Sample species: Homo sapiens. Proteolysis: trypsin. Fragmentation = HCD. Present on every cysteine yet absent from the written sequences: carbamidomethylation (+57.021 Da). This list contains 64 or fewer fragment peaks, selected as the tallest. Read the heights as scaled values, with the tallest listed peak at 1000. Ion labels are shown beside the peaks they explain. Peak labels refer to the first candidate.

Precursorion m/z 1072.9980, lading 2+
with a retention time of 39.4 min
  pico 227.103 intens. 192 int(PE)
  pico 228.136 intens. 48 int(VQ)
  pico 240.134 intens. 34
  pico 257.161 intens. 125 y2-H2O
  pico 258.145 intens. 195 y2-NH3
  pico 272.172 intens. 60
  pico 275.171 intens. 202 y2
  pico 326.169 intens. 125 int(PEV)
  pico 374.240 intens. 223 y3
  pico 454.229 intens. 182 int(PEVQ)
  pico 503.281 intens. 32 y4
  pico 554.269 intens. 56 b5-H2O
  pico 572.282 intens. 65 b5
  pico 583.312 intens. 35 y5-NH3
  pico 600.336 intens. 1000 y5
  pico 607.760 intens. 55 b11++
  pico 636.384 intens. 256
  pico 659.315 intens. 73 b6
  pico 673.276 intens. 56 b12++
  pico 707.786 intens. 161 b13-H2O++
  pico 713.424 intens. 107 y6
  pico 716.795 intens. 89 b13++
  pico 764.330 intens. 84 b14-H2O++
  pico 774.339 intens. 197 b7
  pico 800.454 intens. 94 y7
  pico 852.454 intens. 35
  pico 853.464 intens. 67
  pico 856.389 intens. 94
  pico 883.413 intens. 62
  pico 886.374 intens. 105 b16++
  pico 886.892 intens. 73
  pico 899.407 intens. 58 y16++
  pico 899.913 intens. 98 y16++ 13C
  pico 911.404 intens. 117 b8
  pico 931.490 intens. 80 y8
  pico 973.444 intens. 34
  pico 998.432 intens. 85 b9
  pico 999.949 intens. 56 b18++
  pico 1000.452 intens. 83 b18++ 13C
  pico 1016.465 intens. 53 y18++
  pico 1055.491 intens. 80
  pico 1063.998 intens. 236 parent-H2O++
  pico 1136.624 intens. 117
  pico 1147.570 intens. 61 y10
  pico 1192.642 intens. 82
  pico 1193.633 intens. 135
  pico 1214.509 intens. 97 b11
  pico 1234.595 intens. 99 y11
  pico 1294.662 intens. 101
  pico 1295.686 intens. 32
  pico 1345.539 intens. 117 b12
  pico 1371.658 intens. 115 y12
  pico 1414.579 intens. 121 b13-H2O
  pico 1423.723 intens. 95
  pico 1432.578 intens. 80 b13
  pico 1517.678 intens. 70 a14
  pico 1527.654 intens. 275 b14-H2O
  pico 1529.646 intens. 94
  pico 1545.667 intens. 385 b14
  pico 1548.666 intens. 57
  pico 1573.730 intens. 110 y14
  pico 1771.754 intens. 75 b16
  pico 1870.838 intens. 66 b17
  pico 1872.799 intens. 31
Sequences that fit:
1. LSFSHSDHSSEMSLPEVQK (99%)
PTMs: none | Calculated monoisotopic mass: 2143.9844 Da | Explained intensity: 80% | Source protein: Spermatogenesis-associated serine-rich protein 1 (SPATS1, Q496A3)